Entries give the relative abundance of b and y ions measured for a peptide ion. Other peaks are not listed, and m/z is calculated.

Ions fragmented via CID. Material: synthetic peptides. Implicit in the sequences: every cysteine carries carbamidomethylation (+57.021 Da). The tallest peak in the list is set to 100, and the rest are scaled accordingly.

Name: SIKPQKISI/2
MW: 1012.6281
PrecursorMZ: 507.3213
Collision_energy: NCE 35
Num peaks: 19
201.123 11 b2
219.134 16 y2
329.218 3 b3
332.218 3 y3
341.716 5 b6 2+
343.216 1 y6 2+
398.258 12 b7 2+
407.263 80 y7 2+
426.271 5 b4
441.774 21 b8 2+
460.313 5 y4
463.805 2 y8 2+
554.330 8 b5
588.372 2 y5
682.425 18 b6
685.424 100 y6
795.509 29 b7
813.519 17 y7
882.541 3 b8

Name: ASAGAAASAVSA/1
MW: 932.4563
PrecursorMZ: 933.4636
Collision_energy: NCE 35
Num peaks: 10
358.172 1 b5
429.209 4 b6
500.246 10 b7
505.262 1 y6
576.299 2 y7
587.278 8 b8
658.315 26 b9
757.384 100 b10
844.416 48 b11
862.427 1 y11

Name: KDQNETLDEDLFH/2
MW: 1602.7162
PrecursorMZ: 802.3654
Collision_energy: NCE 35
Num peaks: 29
244.129 3 b2
303.145 24 y2
372.188 4 b3
416.229 21 y3
472.720 4 b8 2+
486.231 4 b4
531.256 16 y4
537.241 1 b9 2+
594.754 4 b10 2+
615.273 14 b5
651.296 4 b11 2+
660.299 47 y5
680.804 4 y11 2+
716.321 10 b6
724.831 2 b12 2+
738.318 6 y12 2+
775.326 45 y6
829.405 22 b7
888.410 29 y7
944.432 61 b8
989.457 53 y8
1073.475 15 b9
1118.500 13 y9
1188.501 48 b10
1232.543 14 y10
1301.586 42 b11
1360.602 7 y11
1448.654 100 b12
1475.629 27 y12

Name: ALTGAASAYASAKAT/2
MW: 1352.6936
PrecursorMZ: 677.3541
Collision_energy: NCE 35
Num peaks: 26
286.176 2 b3
319.198 5 y3
390.235 3 y4
414.235 4 b5
477.267 11 y5
485.272 6 b6
548.304 18 y6
572.304 4 b7
582.306 36 b13 2+
585.293 4 y13 2+
617.825 100 b14 2+
641.836 1 y14 2+
643.341 7 b8
711.367 11 y7
782.404 6 y8
806.404 14 b9
869.436 12 y9
877.441 12 b10
940.473 8 y10
964.473 5 b11
1011.511 2 y11
1035.510 13 b12
1068.532 3 y12
1163.605 22 b13
1169.580 3 y13
1234.643 4 b14

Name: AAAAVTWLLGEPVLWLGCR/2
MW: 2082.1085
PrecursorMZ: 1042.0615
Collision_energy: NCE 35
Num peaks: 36
335.150 1 y2
384.224 2 b5
392.171 11 y3
485.272 2 b6
505.255 18 y4
565.295 1 y9 2+
593.805 1 y10 2+
650.348 2 y11 2+
671.351 5 b7
691.334 27 y5
706.890 1 y12 2+
784.435 14 b8
799.929 4 y13 2+
804.419 22 y6
850.453 5 y14 2+
897.519 29 b9
899.987 3 y15 2+
903.487 4 y7
935.506 5 y16 2+
954.541 20 b10
971.024 4 y17 2+
1000.540 100 y8
1006.543 10 y18 2+
1083.583 41 b11
1129.582 31 y9
1186.604 86 y10
1279.704 8 b13
1299.688 23 y11
1392.789 14 b14
1412.772 9 y12
1578.868 15 b15
1598.851 4 y13
1691.952 6 b16
1699.899 3 y14
1748.973 1 b17
1909.004 2 b18

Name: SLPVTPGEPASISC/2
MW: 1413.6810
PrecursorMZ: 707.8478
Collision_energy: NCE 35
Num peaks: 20
266.081 6 y2
298.176 8 b3
379.165 4 y3
397.245 24 b4
466.197 5 y4
498.292 35 b5
537.234 2 y5
595.345 3 b6
634.286 96 y6
652.366 4 b7
763.329 8 y7
781.409 84 b8
820.351 2 y8
878.462 2 b9
917.403 100 y9
949.499 7 b10
1018.451 79 y10
1036.531 1 b11
1149.615 10 b12
1236.647 5 b13

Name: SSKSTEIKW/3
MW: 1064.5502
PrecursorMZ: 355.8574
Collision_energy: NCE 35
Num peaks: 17
175.071 8 b2
205.097 6 y1
223.642 13 y3 2+
246.127 4 b5 2+
288.163 8 y4 2+
303.166 2 b3
310.648 33 b6 2+
333.192 17 y2
338.687 6 y5 2+
367.190 1 b7 2+
431.237 5 b8 2+
446.276 100 y3
489.766 39 y8 2+
491.246 7 b5
575.319 8 y4
620.289 9 b6
733.373 2 b7

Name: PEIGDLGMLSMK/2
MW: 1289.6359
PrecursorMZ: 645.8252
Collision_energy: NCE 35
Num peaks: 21
227.103 33 b2
340.187 15 b3
365.185 12 y3
397.208 24 b4
478.269 9 y4
512.235 33 b5
532.778 6 y10 2+
597.299 6 y11 2+
609.310 9 y5
625.319 12 b6
666.331 27 y6
682.341 6 b7
779.415 48 y7
813.381 6 b8
894.442 52 y8
926.465 9 b9
951.464 73 y9
1013.497 6 b10
1064.548 100 y10
1144.538 6 b11
1193.590 6 y11

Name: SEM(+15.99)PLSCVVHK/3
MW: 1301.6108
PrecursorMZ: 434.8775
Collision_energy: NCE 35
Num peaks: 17
147.113 1 y1
217.082 12 b2
284.172 1 y2
321.673 2 y5 2+
364.117 3 b3
365.189 3 y6 2+
383.240 2 y3
421.731 3 y7 2+
461.170 4 b4
470.258 34 y8 2+
482.309 2 y4
543.775 100 y9 2+
574.254 1 b5
578.760 1 b10 2+
608.297 3 y10 2+
642.339 2 y5
729.371 3 y6

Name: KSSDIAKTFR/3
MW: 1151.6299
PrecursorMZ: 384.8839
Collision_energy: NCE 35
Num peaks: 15
175.119 7 y1
276.169 12 y4 2+
311.687 5 y5 2+
322.187 5 y2
368.229 86 y6 2+
418.193 14 b4
423.235 24 y3
425.743 5 y7 2+
469.259 10 y8 2+
489.766 81 b9 2+
512.775 100 y9 2+
531.277 5 b5
551.330 10 y4
602.314 5 b6
622.367 5 y5

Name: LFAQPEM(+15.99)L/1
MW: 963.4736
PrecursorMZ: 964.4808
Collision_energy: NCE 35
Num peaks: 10
279.137 2 y2
408.180 1 y3
460.255 2 b4
505.233 100 y4
557.308 1 b5
633.291 9 y5
686.351 7 b6
704.328 10 y6
833.386 28 b7
851.397 4 y7

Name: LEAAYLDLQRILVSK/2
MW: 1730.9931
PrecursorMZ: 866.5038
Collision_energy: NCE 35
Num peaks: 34
314.171 12 b3
333.213 23 y3
385.208 5 b4
446.297 18 y4
478.816 3 y8 2+
548.271 10 b5
559.381 10 y5
587.317 54 b10 2+
592.872 4 y10 2+
643.859 19 b11 2+
661.356 9 b6
674.403 14 y11 2+
700.401 6 b12 2+
709.922 18 y12 2+
715.482 24 y6
745.440 100 y13 2+
749.935 1 b13 2+
776.383 21 b7
793.451 4 b14 2+
809.962 5 y14 2+
843.541 23 y7
889.467 5 b8
956.625 68 y8
1017.525 6 b9
1071.652 52 y9
1173.626 29 b10
1184.736 45 y10
1286.710 38 b11
1347.799 18 y11
1399.794 60 b12
1418.837 5 y12
1489.874 4 y13
1498.863 93 b13
1585.895 14 b14

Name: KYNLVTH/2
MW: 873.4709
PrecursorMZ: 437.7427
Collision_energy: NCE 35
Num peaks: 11
156.077 55 y1
257.124 41 y2
292.166 7 b2
356.193 18 y3
406.208 7 b3
469.277 11 y4
519.293 5 b4
583.320 46 y5
618.361 23 b5
719.409 45 b6
746.383 100 y6

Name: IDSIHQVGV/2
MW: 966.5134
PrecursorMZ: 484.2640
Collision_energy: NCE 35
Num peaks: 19
175.108 40 y2
229.118 39 b2
274.176 6 y3
316.150 6 b3
347.680 2 b6 2+
370.208 12 y7 2+
397.214 11 b7 2+
402.235 10 y4
425.725 34 b8 2+
427.722 2 y8 2+
429.234 2 b4
539.294 22 y5
566.293 12 b5
652.378 9 y6
694.352 12 b6
739.410 81 y7
793.420 100 b7
850.442 24 b8
854.437 21 y8